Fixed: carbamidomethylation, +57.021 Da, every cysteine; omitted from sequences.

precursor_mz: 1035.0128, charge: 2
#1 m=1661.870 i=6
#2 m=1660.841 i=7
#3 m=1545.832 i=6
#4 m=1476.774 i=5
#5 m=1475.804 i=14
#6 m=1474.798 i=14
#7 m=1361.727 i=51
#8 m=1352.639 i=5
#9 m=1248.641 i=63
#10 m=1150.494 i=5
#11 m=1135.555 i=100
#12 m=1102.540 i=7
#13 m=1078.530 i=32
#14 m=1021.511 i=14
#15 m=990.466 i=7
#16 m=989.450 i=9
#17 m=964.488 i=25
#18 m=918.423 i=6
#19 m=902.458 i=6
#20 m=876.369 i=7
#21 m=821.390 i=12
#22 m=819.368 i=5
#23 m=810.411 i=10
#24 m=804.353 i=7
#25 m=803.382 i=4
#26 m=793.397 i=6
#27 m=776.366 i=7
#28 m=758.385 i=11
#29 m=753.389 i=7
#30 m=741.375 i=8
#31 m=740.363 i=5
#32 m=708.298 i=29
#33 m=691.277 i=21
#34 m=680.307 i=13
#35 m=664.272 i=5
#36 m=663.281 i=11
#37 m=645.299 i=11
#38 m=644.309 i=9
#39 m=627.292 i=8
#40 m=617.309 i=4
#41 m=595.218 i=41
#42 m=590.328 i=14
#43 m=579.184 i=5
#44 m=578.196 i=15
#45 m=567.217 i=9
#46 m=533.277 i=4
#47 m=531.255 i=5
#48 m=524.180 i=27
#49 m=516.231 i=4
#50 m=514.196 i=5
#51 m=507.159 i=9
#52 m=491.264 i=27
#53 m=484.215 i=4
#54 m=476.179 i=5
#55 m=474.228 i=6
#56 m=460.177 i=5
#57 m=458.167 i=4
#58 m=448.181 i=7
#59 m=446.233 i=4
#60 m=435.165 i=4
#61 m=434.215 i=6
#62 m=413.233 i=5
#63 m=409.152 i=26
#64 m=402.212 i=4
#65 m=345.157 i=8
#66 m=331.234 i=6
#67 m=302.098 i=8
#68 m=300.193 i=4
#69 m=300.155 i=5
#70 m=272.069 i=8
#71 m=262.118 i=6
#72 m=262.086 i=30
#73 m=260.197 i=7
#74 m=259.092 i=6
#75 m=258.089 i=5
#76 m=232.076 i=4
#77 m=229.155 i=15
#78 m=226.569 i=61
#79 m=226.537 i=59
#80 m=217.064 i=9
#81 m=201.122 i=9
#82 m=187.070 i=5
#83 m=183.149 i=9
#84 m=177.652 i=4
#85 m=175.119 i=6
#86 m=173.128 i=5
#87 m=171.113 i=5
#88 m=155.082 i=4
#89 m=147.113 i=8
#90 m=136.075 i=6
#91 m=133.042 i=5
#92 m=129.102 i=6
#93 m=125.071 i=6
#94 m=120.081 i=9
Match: M[Oxidation]NFDAIIIGGGPGGYVCAIK
Estimated confidence: 99%
PTMs: oxidation on M1
Precursor error: -0.5 ppm
Share of listed intensity explained: 62%
Cleavages seen: 17 of 19
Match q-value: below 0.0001
From protein: Dihydrolipoyl dehydrogenase (Ferpe_0825, H9UBP8)
Location: 1-20
Organism: Fervidobacterium pennivorans
Observed mass: 2068.011 Da
Order taken from the database: M1-N2, P12-G13
Fragment matches:
mz,ion
147.113,y1+
260.197,y2+
331.234,y3+
491.264,y4+
590.328,y5+
753.389,y6+
810.411,y7+
964.488,y9+
1021.511,y10+
1078.530,y11+
1135.555,y12+
1248.641,y13+
1361.727,y14+
1474.798,y15+
1545.832,y16+
1660.841,y17+
262.086,b2+
409.152,b3+
524.180,b4+
595.218,b5+
708.298,b6+
821.390,b7+
129.102,y1-H2O+
793.397,y7-NH3+
531.255,y11-NH3++
345.157,b3-CH4SO+
507.159,b4-NH3+
578.196,b5-NH3+
691.277,b6-NH3+
803.382,b7-H2O+
804.353,b7-NH3+
680.307,a6+
155.082,internal GP
171.113,internal IG
187.070,internal DA
232.076,internal CA
262.118,internal NF
300.155,internal DAI
448.181,internal NFDA
120.081,imm F
133.042,imm C(cam)
136.075,imm Y
1475.804,y15+ 13C

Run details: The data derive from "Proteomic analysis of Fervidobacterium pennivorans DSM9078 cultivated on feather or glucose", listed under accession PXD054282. In terms of species, the sample is from Fervidobacterium pennivorans DSM 9078. Cleavage enzyme: trypsin. The instrument in this experiment was Orbitrap Exploris 480.